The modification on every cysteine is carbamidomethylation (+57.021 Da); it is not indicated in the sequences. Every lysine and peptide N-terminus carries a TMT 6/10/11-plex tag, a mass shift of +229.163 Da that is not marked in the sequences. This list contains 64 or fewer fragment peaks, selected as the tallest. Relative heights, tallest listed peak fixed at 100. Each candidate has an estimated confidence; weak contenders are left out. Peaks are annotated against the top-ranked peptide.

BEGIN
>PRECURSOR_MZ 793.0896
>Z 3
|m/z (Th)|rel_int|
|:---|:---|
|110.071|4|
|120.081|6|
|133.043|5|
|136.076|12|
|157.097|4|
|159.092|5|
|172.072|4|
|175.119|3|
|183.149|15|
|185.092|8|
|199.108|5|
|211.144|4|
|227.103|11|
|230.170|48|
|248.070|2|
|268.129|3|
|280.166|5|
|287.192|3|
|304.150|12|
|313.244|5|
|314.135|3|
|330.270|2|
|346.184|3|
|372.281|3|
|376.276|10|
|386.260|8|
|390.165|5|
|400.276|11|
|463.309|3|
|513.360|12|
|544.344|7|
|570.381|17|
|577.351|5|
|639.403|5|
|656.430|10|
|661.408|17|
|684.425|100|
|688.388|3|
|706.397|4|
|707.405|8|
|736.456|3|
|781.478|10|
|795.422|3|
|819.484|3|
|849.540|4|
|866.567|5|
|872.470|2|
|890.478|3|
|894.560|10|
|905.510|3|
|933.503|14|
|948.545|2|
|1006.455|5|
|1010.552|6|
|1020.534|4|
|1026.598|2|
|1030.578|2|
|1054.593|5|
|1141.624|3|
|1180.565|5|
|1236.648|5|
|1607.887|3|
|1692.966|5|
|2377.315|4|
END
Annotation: {"133.043": "C(cam) immonium", "136.076": "Y immonium", "157.097": "SP-CO internal", "159.092": "W immonium", "172.072": "GN internal", "183.149": "PI-CO internal", "185.092": "SP internal", "199.108": "PE-CO internal", "211.144": "PI internal", "227.103": "PE internal", "230.170": "cleaved tag", "248.070": "CS internal", "287.192": "b1", "304.150": "y3", "314.135": "SPE internal", "372.281": "a2", "390.165": "PEY internal", "400.276": "b2", "513.360": "b3", "544.344": "WK internal", "570.381": "b4", "656.430": "a5", "661.408": "y4", "684.425": "b5", "707.405": "YWK internal", "781.478": "b6", "866.567": "a7", "894.560": "b7", "933.503": "PEYWK internal", "1010.552": "y6", "1026.598": "a8", "1054.593": "b8", "1141.624": "b9", "1236.648": "y8"}
Putative peptide: GLLGNPICSPEYWKPST (high)
Error: -3.5 ppm; Cleavages seen: 12 of 16; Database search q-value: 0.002; Taxon: Homo sapiens; Observed mass: 2376.247 Da; Cleavage: one end was not made by the enzyme; Order taken from the database: P10-E11, Y12-W13, P15-T17

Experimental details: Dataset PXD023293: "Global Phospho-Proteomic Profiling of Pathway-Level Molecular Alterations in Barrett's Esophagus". Species: Homo sapiens. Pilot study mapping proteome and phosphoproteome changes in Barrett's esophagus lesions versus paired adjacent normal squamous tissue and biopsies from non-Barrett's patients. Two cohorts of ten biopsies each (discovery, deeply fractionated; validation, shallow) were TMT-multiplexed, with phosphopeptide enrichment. The proteins were cleaved with trypsin. The peptides were measured on Q Exactive HF-X. Where isotope peaks gave a fragment's charge, it was converted to its singly charged m/z.